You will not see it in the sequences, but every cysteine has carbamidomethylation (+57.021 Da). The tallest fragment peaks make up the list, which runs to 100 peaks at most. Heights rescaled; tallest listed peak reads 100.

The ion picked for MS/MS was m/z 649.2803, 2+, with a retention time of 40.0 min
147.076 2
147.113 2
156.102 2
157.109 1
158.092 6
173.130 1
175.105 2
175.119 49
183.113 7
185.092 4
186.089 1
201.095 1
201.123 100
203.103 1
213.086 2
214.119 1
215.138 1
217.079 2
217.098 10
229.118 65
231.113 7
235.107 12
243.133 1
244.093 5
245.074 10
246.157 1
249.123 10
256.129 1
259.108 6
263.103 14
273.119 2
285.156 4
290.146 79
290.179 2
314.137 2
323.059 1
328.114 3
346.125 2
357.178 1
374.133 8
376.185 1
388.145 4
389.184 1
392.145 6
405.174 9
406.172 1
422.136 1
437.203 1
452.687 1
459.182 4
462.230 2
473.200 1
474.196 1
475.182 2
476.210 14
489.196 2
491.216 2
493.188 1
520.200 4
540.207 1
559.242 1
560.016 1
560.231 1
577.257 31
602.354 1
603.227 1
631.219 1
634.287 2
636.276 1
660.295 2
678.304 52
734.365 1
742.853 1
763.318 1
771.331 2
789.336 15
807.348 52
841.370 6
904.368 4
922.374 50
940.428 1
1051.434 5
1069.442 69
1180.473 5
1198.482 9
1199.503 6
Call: VEFDETTADDR - 0.99
Elemental formula: C53H80N14O24
Explained intensity: 85%
Bonds covered: 10 of 10
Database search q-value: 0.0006
Protein match: Fatty acid binding protein 3 (FABP3, F6Q6W4)
Peptide ends: one end was not made by the enzyme
Order not fixed by the main ion series: none
Annotation: y1-H2O+ (157.109), y1-NH3+ (158.092), y1+ (175.119), TT-H2O internal (185.092), a2+ (201.123), TT internal (203.103), b2+ (229.118), FD-CO internal (235.107), DE internal (245.074), FD internal (263.103), y2-NH3+ (273.119), y2+ (290.146), DET-H2O internal (328.114), DET internal (346.125), EFD-H2O internal (374.133), b3+ (376.185), y3-NH3+ (388.145), EFD internal (392.145), y3+ (405.174), y8-H2O++ (452.687), y4-NH3+ (459.182), b4-H2O+ (473.200), y4+ (476.210), b4+ (491.216), y5-H2O+ (559.242), y5-NH3+ (560.231), y5+ (577.257), y6-H2O+ (660.295), y6+ (678.304), y7-H2O+ (789.336), y7+ (807.348), y8-H2O+ (904.368), y8+ (922.374), y9-H2O+ (1051.434), y9+ (1069.442), y10-H2O+ (1180.473), y10+ (1198.482)

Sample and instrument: The specimen is from Equus caballus. Digested with trypsin. Fragment ions were generated by HCD.